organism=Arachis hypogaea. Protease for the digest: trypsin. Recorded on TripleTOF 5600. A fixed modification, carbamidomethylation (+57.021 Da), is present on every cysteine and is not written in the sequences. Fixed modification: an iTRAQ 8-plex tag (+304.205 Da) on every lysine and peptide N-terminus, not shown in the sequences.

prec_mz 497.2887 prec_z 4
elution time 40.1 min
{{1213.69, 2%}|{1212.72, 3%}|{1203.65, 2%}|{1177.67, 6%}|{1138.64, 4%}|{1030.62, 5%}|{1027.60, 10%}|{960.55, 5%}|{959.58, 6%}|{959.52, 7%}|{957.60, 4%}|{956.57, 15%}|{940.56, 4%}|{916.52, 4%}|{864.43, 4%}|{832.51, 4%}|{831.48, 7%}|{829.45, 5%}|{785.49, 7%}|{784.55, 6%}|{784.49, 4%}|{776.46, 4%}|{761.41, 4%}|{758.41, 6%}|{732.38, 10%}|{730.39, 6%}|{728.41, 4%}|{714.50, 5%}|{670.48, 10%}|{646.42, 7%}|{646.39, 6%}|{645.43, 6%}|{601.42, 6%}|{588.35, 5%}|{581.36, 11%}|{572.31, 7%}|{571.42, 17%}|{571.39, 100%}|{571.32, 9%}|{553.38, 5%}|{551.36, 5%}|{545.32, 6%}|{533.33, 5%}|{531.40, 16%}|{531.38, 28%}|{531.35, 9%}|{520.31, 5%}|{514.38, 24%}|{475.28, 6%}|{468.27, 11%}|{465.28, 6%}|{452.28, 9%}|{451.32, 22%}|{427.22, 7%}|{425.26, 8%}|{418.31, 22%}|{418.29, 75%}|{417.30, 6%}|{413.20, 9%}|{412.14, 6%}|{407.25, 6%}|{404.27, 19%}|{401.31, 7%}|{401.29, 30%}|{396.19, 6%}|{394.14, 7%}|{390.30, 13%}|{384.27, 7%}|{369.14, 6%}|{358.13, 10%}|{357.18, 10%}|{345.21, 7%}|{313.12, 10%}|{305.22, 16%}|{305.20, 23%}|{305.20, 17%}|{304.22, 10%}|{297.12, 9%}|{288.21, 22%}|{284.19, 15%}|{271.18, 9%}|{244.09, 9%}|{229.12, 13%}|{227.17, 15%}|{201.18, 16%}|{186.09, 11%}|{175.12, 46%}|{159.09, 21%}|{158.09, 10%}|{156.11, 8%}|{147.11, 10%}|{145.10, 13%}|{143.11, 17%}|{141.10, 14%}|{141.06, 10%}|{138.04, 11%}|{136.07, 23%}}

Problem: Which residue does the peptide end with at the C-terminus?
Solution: The residue is arginine (R).

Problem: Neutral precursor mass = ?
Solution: That works out to 1985.126 Da: (m/z − 1.00728) × 4.

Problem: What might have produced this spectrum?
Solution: ILDQGQAGDNVGLLLR
Certainty: 99%
Close rivals: n/a

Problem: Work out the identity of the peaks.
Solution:
| m/z | ion |
|---|---|
| 158.09 | y(1)-NH3 |
| 175.12 | y(1) |
| 244.09 | internal AGD |
| 271.18 | y(2)-NH3 |
| 288.21 | y(2) |
| 358.13 | internal AGDN |
| 384.27 | y(3)-NH3 |
| 390.30 | a(1) |
| 401.29 | y(3) |
| 418.29 | b(1) |
| 514.38 | y(4) |
| 531.38 | b(2) |
| 571.39 | y(5) |
| 646.42 | b(3) |
| 831.48 | b(5) |
| 956.57 | y(9) |
| 1027.60 | y(10) |
| 1138.64 | y(11)-NH3 |

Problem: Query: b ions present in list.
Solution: b1, b2, b3 and b5.

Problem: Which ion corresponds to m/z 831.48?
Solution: The peak at m/z 831.48 is b(5): the first 5 residues (ILDQG), charge 1+.

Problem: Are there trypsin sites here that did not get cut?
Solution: None were missed.